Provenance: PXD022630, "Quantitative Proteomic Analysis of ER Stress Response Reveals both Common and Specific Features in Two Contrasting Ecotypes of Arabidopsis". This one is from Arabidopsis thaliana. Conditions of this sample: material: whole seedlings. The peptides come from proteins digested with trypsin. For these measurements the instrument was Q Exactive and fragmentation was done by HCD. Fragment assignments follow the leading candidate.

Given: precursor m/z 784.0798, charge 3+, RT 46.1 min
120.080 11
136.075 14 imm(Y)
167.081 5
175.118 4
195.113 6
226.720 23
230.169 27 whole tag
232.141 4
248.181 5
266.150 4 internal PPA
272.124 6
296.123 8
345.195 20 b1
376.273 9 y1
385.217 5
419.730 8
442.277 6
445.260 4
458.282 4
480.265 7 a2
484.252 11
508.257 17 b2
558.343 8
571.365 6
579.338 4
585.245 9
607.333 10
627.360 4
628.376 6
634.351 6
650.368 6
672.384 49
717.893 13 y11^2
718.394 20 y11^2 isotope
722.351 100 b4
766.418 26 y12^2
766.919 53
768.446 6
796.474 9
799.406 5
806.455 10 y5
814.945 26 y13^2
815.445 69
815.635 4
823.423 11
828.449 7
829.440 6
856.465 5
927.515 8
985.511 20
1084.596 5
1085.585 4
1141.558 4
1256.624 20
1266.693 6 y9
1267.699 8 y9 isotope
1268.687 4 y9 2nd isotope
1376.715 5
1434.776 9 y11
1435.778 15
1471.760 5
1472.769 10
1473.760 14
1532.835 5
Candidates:
1. [TMT6plex]-DYVDPPPAPLLDMGELK[TMT6plex] with a sodium ion in place of a proton (+21.982 Da); the site is not settled (prob. 0.90)
Organism: Arabidopsis thaliana
Neutral mass: 2349.218 Da